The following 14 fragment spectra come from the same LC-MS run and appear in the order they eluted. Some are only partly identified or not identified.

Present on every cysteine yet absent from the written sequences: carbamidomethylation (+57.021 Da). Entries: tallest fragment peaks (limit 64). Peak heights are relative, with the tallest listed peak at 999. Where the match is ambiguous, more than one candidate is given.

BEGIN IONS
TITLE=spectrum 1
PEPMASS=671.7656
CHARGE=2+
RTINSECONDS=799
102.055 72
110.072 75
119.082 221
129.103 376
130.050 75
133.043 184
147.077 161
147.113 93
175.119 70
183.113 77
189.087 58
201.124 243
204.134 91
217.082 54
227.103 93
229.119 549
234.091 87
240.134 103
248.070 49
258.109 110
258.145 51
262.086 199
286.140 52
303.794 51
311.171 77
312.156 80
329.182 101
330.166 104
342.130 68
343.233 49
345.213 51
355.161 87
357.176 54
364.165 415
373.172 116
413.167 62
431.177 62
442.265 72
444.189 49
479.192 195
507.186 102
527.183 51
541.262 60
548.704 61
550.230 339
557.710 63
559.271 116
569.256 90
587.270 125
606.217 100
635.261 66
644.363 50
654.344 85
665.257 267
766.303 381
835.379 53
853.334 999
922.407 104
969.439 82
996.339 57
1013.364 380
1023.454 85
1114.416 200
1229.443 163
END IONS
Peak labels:
y8: 853.334
b2: 229.119
y3: 364.165
y7: 766.303
y9: 1013.364
y1-H2O: 129.103
y5: 550.230
y6: 665.257
a2: 201.124
y10: 1114.416
internal TC: 262.086
y4: 479.192
Imm-C(cam): 133.043
y11: 1229.443
b3: 330.166
y9++: 507.186
y11-H2O++: 606.217
y1: 147.113
y2: 204.134
internal TC-CO: 234.091
b3-H2O: 312.156
y10++: 557.710
y10-H2O++: 548.704
internal ST: 189.087
y9-NH3: 996.339
internal DT: 217.082
internal CS: 248.070
Likeliest peptide: LDTCSTDADCGK
Reliability: high
Matched intensity: 66%
Cleavages seen: 11 of 11
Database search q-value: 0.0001
Source protein: Uncharacterized protein LOC116296195 (LOC116296195, A0A6P8I5M2)
Precursor neutral mass: 1341.517 Da
Specificity: one end was not made by the enzyme

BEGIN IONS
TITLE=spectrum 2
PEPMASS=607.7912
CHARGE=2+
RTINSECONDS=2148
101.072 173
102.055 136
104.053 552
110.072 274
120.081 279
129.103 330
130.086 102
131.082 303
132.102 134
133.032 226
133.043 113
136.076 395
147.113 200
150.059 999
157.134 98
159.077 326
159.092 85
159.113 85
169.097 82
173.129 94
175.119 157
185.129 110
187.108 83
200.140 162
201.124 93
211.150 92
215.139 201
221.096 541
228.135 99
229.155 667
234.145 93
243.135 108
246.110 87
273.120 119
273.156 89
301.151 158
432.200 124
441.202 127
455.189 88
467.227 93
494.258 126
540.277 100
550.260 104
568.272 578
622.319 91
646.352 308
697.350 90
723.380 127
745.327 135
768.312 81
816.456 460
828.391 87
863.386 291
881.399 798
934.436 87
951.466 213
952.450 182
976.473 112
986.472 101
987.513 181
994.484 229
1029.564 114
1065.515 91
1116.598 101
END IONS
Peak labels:
y1: 150.059
b8: 881.399
b5: 568.272
Imm-M: 104.053
y2: 221.096
b8-H2O: 863.386
Imm-H: 110.072
b9: 994.484
b2: 215.139
Imm-E: 102.055
b8++: 441.202
b8-H2O++: 432.200
b9-H2O: 976.473
y5: 550.260
a5: 540.277
b4: 467.227
b10: 1065.515
internal TDHT: 455.189
Likeliest peptide: ITDHTPSELAM
Reliability: high
Matched intensity: 42%
Cleavages seen: 7 of 10
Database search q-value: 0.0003
Source protein: Fructose-bisphosphate aldolase (LOC116288771, A0A6P8H7K2)
Precursor neutral mass: 1213.568 Da
Specificity: one end was not made by the enzyme

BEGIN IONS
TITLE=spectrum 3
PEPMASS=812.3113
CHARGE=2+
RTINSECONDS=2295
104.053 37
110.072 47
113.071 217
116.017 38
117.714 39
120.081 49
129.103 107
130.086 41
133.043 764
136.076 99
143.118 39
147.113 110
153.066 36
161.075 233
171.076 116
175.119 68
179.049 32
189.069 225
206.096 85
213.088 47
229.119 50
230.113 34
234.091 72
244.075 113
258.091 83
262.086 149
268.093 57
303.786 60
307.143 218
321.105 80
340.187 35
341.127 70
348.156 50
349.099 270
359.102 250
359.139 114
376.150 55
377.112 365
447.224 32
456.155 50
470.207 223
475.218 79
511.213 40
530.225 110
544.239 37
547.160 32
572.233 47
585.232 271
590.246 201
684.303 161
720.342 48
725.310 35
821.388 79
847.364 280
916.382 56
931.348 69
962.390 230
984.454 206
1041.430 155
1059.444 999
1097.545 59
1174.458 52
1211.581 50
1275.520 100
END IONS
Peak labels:
y8: 1059.444
Imm-C(cam): 133.043
internal CTD: 377.112
y6: 847.364
y4: 585.232
b3: 349.099
internal CTD-H2O: 359.102
a2: 161.075
y7: 962.390
b2: 189.069
y3: 470.207
y2: 307.143
internal PN[Deamidated]YVD: 590.246
y5: 684.303
y8-H2O: 1041.430
internal CT: 262.086
internal CT-H2O: 244.075
y8++: 530.225
y1: 147.113
y1-H2O: 129.103
y10: 1275.520
Imm-Y: 136.076
a3: 321.105
internal PN[Deamidated]YV: 475.218
internal CT-CO: 234.091
internal PN[Deamidated]Y: 376.150
y9: 1174.458
internal DP: 213.088
y1-NH3: 130.086
Imm-M: 104.053
b5-H2O: 547.160
Likeliest peptide: GMCTDPN[Deamidated]YVDYCK
Reliability: high
Matched intensity: 74%
Cleavages seen: 11 of 12
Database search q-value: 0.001
Source protein: Metalloendopeptidase (LOC116290089, A0A6P8HBG8)
Precursor neutral mass: 1622.608 Da

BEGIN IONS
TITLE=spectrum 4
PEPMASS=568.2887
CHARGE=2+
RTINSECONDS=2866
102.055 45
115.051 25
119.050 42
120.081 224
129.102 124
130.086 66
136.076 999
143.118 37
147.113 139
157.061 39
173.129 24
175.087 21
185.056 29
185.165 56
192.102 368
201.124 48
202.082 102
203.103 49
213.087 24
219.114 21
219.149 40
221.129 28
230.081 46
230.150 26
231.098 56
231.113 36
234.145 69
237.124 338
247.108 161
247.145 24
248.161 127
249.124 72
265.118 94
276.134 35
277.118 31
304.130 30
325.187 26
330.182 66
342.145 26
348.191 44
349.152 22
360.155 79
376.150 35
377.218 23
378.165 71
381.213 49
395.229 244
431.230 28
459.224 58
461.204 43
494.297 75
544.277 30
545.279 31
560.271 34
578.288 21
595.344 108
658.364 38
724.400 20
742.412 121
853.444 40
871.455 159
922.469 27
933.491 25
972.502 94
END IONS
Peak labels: nothing assigned
Likeliest peptide: no confident match
Precursor neutral mass: 1134.563 Da

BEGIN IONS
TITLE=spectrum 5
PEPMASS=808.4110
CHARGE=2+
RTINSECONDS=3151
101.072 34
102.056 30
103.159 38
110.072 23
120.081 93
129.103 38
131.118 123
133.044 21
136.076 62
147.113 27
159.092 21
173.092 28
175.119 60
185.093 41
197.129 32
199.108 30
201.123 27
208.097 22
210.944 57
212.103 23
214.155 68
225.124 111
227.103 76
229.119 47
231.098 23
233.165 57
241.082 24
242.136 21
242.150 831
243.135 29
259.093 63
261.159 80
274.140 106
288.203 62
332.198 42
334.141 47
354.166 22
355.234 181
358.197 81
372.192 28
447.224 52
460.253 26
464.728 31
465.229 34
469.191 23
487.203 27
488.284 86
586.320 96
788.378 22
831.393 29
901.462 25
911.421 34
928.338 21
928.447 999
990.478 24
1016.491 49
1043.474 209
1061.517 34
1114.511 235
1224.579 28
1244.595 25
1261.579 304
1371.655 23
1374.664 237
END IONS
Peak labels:
y8: 928.447
b2: 242.150
y11: 1261.579
y12: 1374.664
y10: 1114.511
y9: 1043.474
b3: 355.234
b2-NH3: 225.124
Imm-F: 120.081
y4: 488.284
internal IF: 261.159
a2: 214.155
y2: 288.203
y1: 175.119
internal IF-CO: 233.165
internal IFAD: 447.224
internal FAD: 334.141
internal IFA: 332.198
y8-NH3: 911.421
Imm-Q: 101.072
y8++ isotope: 465.229
y8++: 464.728
Imm-E: 102.056
internal EL: 243.135
y7: 831.393
internal QIFA: 460.253
internal PN: 212.103
Likeliest peptide: IQIFADPNNDAELR
Reliability: high
Matched intensity: 73%
Cleavages seen: 9 of 13
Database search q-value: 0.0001
Source protein: Vitellogenin-1-like isoform X1 (LOC116292966, A0A6P8HU09)
Precursor neutral mass: 1614.807 Da
Specificity: one end was not made by the enzyme

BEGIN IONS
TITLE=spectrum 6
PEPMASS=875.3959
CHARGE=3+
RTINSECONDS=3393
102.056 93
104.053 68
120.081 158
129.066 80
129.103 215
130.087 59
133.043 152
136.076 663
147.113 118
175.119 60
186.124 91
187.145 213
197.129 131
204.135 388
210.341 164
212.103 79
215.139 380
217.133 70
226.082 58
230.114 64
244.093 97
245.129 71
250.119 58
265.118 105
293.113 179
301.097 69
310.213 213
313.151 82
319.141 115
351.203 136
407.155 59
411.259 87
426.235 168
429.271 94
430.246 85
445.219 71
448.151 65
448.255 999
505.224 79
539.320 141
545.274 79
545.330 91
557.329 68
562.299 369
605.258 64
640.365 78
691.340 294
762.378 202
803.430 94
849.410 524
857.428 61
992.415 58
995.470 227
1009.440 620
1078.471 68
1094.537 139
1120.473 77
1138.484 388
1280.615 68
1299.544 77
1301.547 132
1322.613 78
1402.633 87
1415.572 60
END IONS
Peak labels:
y4: 448.255
Imm-Y: 136.076
y9: 1009.440
y8: 849.410
y10: 1138.484
y2: 204.135
b2: 215.139
y5: 562.299
y6: 691.340
y1-H2O: 129.103
a2: 187.145
b3-H2O: 310.213
y7: 762.378
internal YE: 293.113
Imm-F: 120.081
Imm-C(cam): 133.043
b6-H2O: 539.320
y3: 351.203
y11: 1301.547
b2-H2O: 197.129
y1: 147.113
internal TY: 265.118
internal EN: 244.093
b8-H2O: 803.430
b4: 429.271
Imm-E: 102.056
y2-H2O: 186.124
b4-H2O: 411.259
y4-H2O: 430.246
internal GA: 129.066
y9++: 505.224
internal NP: 212.103
y5-NH3: 545.274
b7-H2O: 640.365
b13: 1322.613
y10-H2O: 1120.473
internal PF: 245.129
internal PF-CO: 217.133
b6: 557.329
internal ECSA: 448.151
internal TGA: 230.114
y1-NH3: 130.087
internal YEN: 407.155
internal EN-H2O: 226.082
y9-NH3: 992.415
Likeliest peptide: LTITGATYENSGNYECSAENPFGK selected as M+1
Reliability: high
Matched intensity: 83%
Cleavages seen: 14 of 23
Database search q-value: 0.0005
Source protein: Sushi, von Willebrand factor type A, EGF and pentraxin domain-containing protein 1-like (LOC116304347, A0A6P8IUS3)
Precursor neutral mass: 2623.166 Da (M+1 peak)

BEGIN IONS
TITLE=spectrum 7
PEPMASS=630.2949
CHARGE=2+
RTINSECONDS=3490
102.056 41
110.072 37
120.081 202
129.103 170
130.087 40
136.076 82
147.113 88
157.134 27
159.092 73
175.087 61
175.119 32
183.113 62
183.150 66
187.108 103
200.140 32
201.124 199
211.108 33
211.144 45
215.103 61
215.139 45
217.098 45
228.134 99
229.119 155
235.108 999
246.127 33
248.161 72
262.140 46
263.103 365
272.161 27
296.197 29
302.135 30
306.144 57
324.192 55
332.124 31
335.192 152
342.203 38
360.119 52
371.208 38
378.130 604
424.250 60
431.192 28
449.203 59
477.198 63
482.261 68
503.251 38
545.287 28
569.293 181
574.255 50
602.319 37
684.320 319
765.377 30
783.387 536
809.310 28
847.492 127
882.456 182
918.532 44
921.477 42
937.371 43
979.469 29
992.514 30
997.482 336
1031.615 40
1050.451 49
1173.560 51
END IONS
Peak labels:
a2: 235.108
b3: 378.130
y7: 783.387
b2: 263.103
y9: 997.482
y6: 684.320
Imm-F: 120.081
y8: 882.456
y5: 569.293
y1-H2O: 129.103
y3: 335.192
internal DV-CO: 187.108
y1: 147.113
y2: 248.161
y4: 482.261
b4: 477.198
internal DV: 215.103
a4: 449.203
b3-H2O: 360.119
y1-NH3: 130.087
y7-H2O: 765.377
internal VDS: 302.135
y9-H2O: 979.469
Likeliest peptide: DFDVVDSFSTK
Reliability: high
Matched intensity: 68%
Cleavages seen: 9 of 10
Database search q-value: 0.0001
Source protein: Protein LONG AFTER FAR-RED 3-like (LOC116297301, A0A6P8I8H4)
Precursor neutral mass: 1258.575 Da
Specificity: one end was not made by the enzyme

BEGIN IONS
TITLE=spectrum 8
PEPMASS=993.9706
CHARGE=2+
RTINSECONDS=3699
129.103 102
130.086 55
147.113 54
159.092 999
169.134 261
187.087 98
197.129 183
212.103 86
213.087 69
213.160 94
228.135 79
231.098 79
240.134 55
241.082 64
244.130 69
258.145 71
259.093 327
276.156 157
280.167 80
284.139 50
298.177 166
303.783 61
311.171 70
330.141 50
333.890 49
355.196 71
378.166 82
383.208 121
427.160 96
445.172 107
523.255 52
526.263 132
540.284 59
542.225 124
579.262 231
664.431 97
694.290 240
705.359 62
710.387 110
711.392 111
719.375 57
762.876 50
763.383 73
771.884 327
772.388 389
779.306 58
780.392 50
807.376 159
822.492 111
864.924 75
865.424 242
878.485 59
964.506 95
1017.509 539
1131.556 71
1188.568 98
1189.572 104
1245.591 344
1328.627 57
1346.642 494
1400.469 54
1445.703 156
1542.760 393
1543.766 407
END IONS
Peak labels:
Imm-W: 159.092
y9: 1017.509
y13: 1346.642
y15 isotope: 1543.766
y15: 1542.760
y15++ isotope: 772.388
y12: 1245.591
y15++: 771.884
b2: 259.093
internal PV-CO: 169.134
y6: 694.290
y5: 579.262
internal PV: 197.129
internal PVT: 298.177
y7: 807.376
y2: 276.156
y14: 1445.703
internal PVTGGN: 526.263
b4: 542.225
internal WPV: 383.208
b3: 445.172
y11 isotope: 1189.572
y1-H2O: 129.103
y11: 1188.568
b3-H2O: 427.160
internal NP: 212.103
internal PVT-H2O: 280.167
a2: 231.098
y16++: 864.924
y15-H2O++ isotope: 763.383
y10: 1131.556
y2-H2O: 258.145
internal PVTG: 355.196
b2-H2O: 241.082
y13-H2O: 1328.627
y1-NH3: 130.086
y1: 147.113
y15-H2O++: 762.876
internal WP: 284.139
internal TGGN: 330.141
Likeliest peptide: EEWPVTGGNPLLDSTDEK
Reliability: high
Matched intensity: 80%
Cleavages seen: 13 of 17
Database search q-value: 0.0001
Source protein: Lethal(2) giant larvae protein homolog 1-like isoform X1 (LOC116296285, A0A6P8I5D4)
Precursor neutral mass: 1985.927 Da
Specificity: one end was not made by the enzyme

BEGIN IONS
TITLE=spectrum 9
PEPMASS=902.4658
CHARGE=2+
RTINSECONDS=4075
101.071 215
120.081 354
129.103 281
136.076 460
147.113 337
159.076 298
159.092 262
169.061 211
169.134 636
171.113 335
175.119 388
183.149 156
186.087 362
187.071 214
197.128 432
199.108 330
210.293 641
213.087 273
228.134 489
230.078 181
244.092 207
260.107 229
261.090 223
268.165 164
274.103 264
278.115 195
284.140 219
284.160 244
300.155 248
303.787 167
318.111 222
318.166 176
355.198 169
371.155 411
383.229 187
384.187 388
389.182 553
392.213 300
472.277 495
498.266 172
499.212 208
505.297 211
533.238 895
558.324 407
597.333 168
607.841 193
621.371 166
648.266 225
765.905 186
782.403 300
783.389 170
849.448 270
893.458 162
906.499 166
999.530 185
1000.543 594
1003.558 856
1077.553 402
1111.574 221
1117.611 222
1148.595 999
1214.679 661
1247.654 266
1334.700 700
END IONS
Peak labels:
y11: 1148.595
y13: 1334.700
b4: 371.155
y10: 1077.553
y1: 147.113
y4: 392.213
b2: 159.076
y1-H2O: 129.103
y8: 849.448
y12: 1247.654
b3: 274.103
internal ADI: 300.155
internal PVS: 284.160
y5: 505.297
internal PVSV: 383.229
y15++: 765.905
precursor-H2O++: 893.458
Likeliest peptide: SADPVSVADINMVISASK
Reliability: high
Matched intensity: 28%
Cleavages seen: 11 of 17
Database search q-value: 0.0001
Source protein: Ragulator complex protein LAMTOR1 (LOC116292594, A0A6P8HHC1)
Precursor neutral mass: 1802.917 Da
Specificity: one end was not made by the enzyme

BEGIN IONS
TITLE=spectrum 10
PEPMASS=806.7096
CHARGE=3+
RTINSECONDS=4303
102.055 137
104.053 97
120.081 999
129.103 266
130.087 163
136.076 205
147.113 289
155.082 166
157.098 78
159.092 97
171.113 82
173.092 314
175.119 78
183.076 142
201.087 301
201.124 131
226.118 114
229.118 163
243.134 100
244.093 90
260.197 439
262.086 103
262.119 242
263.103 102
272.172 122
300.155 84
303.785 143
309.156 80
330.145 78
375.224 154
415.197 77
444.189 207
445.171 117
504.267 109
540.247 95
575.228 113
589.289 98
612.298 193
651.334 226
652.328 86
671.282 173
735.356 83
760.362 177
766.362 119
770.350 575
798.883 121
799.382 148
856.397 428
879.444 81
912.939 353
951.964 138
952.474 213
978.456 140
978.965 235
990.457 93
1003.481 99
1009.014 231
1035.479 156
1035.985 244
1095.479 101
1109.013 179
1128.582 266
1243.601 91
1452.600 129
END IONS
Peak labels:
Imm-F: 120.081
y2: 260.197
y14++: 856.397
y15++: 912.939
a2: 173.092
b2: 201.087
y1: 147.113
y1-H2O: 129.103
y17++ isotope: 1035.985
internal FN: 262.119
y16++ isotope: 978.965
y5: 651.334
b4-H2O: 444.189
y18++: 1109.013
y1-NH3: 130.087
internal ID: 229.118
y17++: 1035.479
y3: 375.224
y13++ isotope: 799.382
b2-H2O: 183.076
y16++: 978.456
a1: 102.055
internal ID-CO: 201.124
y13++: 798.883
y6: 766.362
b4-NH3: 445.171
b5-H2O: 575.228
y4: 504.267
internal DF: 263.103
Imm-M: 104.053
internal DQ: 244.093
y7: 879.444
b3-H2O: 330.145
Likeliest peptide: EAFNMIDQNRDGFIDFEDLK selected as M+1
Reliability: high
Matched intensity: 62%
Cleavages seen: 13 of 19
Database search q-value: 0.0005
Source protein: Myosin regulatory light polypeptide 9-like (LOC116302469, A0A6P8ILE7)
Precursor neutral mass: 2417.107 Da (M+1 peak)

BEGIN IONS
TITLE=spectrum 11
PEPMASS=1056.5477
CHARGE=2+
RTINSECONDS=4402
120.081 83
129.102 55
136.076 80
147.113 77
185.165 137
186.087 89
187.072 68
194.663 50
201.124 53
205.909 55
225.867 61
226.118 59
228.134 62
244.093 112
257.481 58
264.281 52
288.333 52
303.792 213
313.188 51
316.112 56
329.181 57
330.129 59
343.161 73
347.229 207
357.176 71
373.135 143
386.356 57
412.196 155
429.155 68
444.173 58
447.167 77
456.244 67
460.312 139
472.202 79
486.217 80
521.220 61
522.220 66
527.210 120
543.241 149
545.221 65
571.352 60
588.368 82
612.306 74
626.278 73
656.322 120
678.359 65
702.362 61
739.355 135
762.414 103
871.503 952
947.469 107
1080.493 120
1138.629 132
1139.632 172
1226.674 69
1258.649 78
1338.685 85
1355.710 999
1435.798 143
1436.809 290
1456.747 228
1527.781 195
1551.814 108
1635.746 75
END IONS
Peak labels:
y11: 1355.710
y7: 871.503
y12: 1456.747
y3: 347.229
y13: 1527.781
internal PWQ: 412.196
internal GGEQ[Deamidated]: 373.135
y4: 460.312
a2: 185.165
b8-H2O: 739.355
b7: 656.322
internal GGE: 244.093
y11-NH3: 1338.685
y5: 588.368
y10: 1258.649
y1: 147.113
b15-NH3: 1635.746
internal VGGE: 343.161
internal GE: 187.072
b5: 456.244
y11++: 678.359
internal EQ[Deamidated]A: 330.129
internal QLS: 329.181
internal GEQ[Deamidated]: 316.112
y1-H2O: 129.102
internal LS: 201.124
Likeliest peptide: IVGGEQ[Deamidated]ATPNSWPWQLSLK
Reliability: fairly high
Next best: IVGGEQATPNSWPWQLSLK selected as M+1, very low
Deamidation and a 13C precursor both add about 1 Da.
Matched intensity: 57%
Cleavages seen: 10 of 18
Source protein: Elastase-1-like (LOC116297737, A0A6P8I2Y9)
Precursor neutral mass: 2111.081 Da

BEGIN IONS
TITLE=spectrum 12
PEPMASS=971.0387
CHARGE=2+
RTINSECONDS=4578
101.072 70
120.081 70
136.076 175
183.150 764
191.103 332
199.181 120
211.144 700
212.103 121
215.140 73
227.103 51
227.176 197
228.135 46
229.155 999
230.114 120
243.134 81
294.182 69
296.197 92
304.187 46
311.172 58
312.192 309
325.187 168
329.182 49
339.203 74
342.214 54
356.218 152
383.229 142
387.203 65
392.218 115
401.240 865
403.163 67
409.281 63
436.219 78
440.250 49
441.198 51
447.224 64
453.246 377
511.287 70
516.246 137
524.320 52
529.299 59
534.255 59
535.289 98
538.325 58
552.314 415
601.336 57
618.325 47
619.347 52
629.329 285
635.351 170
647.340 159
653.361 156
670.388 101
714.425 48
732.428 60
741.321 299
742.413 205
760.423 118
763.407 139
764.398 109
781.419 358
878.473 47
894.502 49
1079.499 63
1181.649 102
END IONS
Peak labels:
y4: 401.240
internal PNLQV: 552.314
internal PNLQ: 453.246
y2: 191.103
internal PIT: 312.192
b6-H2O: 629.329
b7-H2O: 742.413
b2: 227.176
internal IPN: 325.187
b6: 647.340
internal PNLQVT: 653.361
b3: 356.218
y4-H2O: 383.229
a2: 199.181
b7: 760.423
y11: 1181.649
internal QPI: 339.203
Imm-Q: 101.072
y5-H2O: 511.287
Imm-F: 120.081
internal PIT-H2O: 294.182
internal LEFG: 447.224
a7: 732.428
y5: 529.299
internal QVT-H2O: 311.172
a6: 619.347
internal TQPI: 440.250
internal QVT: 329.182
y3: 304.187
Likeliest peptide: ILEFGSIPNLQVTQPITA
Reliability: fairly high
Matched intensity: 47%
Cleavages seen: 8 of 17
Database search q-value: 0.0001
Source protein: Small ribosomal subunit protein eS17 (LOC116303643, A0A6P8IRT2)
Precursor neutral mass: 1940.063 Da
Specificity: one end was not made by the enzyme

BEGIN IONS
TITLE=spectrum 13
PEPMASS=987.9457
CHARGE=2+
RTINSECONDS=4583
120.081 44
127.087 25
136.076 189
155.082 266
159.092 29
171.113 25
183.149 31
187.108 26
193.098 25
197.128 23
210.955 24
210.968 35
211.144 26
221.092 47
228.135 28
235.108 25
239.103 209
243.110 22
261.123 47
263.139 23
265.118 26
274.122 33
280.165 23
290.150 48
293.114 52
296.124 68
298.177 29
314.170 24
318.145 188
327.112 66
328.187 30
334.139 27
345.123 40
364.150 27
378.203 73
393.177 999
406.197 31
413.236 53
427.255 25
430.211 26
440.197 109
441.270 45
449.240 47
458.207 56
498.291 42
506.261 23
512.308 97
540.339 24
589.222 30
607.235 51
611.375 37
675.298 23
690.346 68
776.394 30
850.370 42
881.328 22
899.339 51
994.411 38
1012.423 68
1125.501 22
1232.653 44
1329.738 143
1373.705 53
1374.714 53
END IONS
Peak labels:
y4: 393.177
internal PG: 155.082
y2: 239.103
Imm-Y: 136.076
internal PGY: 318.145
b9: 1012.423
y3: 296.124
y7: 690.346
internal CPS-H2O: 327.112
internal ICPS: 458.207
internal YE: 293.114
b8: 899.339
b6: 607.235
y2-H2O: 221.092
Imm-F: 120.081
y8: 850.370
internal CPS: 345.123
b9-H2O: 994.411
internal IC: 274.122
internal IP-CO: 183.149
internal YEI: 406.197
b6-H2O: 589.222
internal PSI: 298.177
internal DFA: 334.139
internal AYE: 364.150
internal YE-CO: 265.118
internal IP: 211.144
internal PG-CO: 127.087
internal AY: 235.108
y5: 506.261
internal PSI-H2O: 280.165
b8-H2O: 881.328
b10: 1125.501
Likeliest peptide: GSEDFAYEIICPSIPGYG
Reliability: high
Matched intensity: 69%
Cleavages seen: 9 of 17
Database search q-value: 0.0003
Source protein: Epoxide hydrolase 1-like (LOC116306879, A0A6P8IZD5)
Precursor neutral mass: 1973.877 Da
Specificity: one end was not made by the enzyme

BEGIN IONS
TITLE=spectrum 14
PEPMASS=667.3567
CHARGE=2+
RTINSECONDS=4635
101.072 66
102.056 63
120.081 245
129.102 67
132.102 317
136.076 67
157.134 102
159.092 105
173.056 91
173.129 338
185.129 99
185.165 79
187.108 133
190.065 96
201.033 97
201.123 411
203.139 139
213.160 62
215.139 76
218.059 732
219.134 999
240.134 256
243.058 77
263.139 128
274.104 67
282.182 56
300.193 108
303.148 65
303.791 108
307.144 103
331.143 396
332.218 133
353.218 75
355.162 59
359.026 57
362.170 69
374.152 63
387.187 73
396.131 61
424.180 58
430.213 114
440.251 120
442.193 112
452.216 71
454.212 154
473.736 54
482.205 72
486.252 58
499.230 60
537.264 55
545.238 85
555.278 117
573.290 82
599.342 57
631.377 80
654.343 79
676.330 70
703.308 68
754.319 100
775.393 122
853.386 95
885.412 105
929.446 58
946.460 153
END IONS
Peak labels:
y2: 219.134
b2: 218.059
y2-H2O: 201.123
b3: 331.143
y1: 132.102
internal SV: 187.108
y3: 332.218
b4: 430.213
internal LSV: 300.193
b9-H2O: 885.412
internal AL-CO: 157.134
internal AL: 185.129
a2: 190.065
b5: 545.238
internal IV-CO: 185.165
internal DSAL: 387.187
b7: 703.308
internal DSA: 274.104
a3: 303.148
internal IV: 213.160
internal LSV-H2O: 282.182
Likeliest peptide: GCIVDSALSVLSL
Reliability: high
Matched intensity: 50%
Cleavages seen: 8 of 12
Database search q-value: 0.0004
Source protein: 40S ribosomal protein S6 (LOC116294612, A0A6P8HP05)
Precursor neutral mass: 1332.699 Da
Specificity: one end was not made by the enzyme

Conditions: Sample organism: Actinia fragacea. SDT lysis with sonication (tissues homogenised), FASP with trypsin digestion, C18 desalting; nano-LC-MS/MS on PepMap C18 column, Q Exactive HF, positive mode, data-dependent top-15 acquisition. Protease used: trypsin. Peptides were fragmented with HCD and the spectra were recorded on Q Exactive HF.